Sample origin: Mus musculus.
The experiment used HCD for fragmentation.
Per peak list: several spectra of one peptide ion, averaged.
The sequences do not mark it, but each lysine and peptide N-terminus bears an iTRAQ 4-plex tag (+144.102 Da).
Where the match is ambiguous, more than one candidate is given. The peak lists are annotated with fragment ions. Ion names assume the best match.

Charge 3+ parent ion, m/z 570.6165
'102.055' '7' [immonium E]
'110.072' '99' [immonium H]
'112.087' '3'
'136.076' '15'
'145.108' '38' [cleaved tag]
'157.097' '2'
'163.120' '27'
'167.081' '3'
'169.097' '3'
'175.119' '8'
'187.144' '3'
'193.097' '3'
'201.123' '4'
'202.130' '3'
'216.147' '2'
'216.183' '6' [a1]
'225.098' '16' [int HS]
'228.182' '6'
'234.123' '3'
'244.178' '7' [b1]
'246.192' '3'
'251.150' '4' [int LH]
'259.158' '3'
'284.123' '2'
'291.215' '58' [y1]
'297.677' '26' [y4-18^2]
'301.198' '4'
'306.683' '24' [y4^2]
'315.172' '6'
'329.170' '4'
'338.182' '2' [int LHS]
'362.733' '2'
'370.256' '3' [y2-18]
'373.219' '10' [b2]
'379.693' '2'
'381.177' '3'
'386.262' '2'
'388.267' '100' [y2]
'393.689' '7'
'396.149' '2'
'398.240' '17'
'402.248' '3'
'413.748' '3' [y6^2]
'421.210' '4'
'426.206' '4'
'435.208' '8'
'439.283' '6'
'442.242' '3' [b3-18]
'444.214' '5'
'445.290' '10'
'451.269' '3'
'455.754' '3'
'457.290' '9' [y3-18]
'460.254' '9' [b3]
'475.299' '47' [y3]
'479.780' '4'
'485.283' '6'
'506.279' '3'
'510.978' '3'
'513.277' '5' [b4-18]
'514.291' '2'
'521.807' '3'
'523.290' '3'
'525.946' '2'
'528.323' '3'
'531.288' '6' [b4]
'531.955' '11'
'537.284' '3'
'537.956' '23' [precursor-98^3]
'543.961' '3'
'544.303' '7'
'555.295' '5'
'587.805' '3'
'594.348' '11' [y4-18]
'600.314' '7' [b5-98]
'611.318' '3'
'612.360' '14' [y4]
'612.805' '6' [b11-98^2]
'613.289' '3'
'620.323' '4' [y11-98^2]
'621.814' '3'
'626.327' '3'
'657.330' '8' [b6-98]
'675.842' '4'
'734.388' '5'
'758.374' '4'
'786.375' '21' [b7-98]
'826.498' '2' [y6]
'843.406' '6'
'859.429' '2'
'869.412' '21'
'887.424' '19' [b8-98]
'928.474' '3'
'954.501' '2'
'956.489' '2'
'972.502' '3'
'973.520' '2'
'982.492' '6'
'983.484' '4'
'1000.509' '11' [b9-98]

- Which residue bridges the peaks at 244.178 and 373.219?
  The residue matching the gap of 129.041 is glutamate (E), residue mass 129.043.

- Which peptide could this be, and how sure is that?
  VESAS[Phospho]GETLHSPK
Match confidence: almost certain, 98%

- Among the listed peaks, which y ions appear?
  y1, y2, y3, y4 and y6.

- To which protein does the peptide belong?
  Alpha-2-HS-glycoprotein (Ahsg, P29699), residues 310 to 322.

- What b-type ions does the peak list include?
  b1, b2, b3 and b4.

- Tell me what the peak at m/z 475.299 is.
  m/z 475.299 is labelled y3, which refers to the last 3 residues (SPK), charge 1+.